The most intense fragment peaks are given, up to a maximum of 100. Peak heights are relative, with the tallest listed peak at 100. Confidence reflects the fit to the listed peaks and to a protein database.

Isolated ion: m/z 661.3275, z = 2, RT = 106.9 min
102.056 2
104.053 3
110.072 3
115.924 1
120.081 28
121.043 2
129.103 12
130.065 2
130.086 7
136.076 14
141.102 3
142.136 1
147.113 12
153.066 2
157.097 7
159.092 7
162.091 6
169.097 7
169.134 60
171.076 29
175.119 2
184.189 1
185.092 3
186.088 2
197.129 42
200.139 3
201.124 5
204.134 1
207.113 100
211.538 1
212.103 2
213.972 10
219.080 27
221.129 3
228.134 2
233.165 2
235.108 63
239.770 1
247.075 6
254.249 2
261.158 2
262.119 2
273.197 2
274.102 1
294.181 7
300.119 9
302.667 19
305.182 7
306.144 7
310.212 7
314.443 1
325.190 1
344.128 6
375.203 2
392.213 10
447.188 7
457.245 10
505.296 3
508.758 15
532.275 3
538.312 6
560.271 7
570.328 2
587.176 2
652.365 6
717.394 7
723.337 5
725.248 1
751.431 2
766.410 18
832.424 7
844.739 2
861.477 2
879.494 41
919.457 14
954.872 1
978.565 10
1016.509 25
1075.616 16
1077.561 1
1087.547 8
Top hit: SFAPSDFLYFK
Chance of being right: 99%
Also possible: none close
Modifications: none
Formula: C66H88N12O17
Monoisotopic mass: 1320.6390 Da
Mass error: +1.1 ppm
Backbone bonds with an ion: 9 of 10
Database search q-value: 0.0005
Order not shown by the fragments: S1-F2
Fragment annotation:
  147.113 y1 +K
  294.181 y2 +F
  457.245 y3 +Y
  570.328 y4 +L
  717.394 y5 +F
  832.424 y6 +D
  919.457 y7 +S
  1016.509 y8 +P
  508.758 y8++
  1087.547 y9 +A
  235.108 b2 +SF
  306.144 b3 +A
  129.103 y1-H2O
  130.086 y1-NH3
  207.113 a2
  141.102 internal AP-CO
  157.097 internal PS-CO
  169.097 internal AP
  185.092 internal PS
  233.165 internal FL-CO
  261.158 internal FL
  300.119 internal PSD
  447.188 internal PSDF
  560.271 internal PSDFL
  723.337 internal PSDFLY
  120.081 imm(F)
  136.076 imm(Y)

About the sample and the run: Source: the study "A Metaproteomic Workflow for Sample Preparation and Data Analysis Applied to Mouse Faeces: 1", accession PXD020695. Conditions of this sample: organism: mouse gut metagenome; material: faeces. The proteins had been digested by trypsin. MS instrument: Q Exactive HF | fragmentation: HCD.